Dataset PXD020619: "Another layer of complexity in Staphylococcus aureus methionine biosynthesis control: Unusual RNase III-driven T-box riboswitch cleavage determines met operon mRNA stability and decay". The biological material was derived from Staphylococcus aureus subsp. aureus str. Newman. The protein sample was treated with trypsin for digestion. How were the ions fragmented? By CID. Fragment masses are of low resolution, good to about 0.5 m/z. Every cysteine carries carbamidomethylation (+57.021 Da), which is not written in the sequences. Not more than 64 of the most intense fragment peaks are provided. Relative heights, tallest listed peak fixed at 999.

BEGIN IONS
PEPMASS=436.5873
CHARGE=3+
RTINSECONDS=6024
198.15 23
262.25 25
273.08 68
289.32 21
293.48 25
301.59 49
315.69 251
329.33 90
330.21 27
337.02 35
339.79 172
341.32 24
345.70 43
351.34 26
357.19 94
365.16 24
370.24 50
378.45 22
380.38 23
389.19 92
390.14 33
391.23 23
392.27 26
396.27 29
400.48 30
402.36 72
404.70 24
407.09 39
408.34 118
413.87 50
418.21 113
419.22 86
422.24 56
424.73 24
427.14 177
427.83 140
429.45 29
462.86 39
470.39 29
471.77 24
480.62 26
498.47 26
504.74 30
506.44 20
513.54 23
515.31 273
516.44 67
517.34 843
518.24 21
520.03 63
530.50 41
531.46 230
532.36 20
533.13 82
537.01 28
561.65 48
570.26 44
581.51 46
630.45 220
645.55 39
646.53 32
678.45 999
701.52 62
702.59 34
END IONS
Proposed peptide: RVNFLFGDIVK - medium; alternatively RVNFLFGDLVK - very low
Measured neutral mass: 1306.740 Da
Marked peaks (best match): [(315.69, "b5^2"), (339.79, "y6^2"), (370.24, "b3"), (389.19, "b6^2"), (418.21, "b7^2"), (517.34, "b4"), (518.24, "b4 M+1"), (531.46, "y5"), (532.36, "y5 M+1"), (630.45, "b5"), (678.45, "y6")]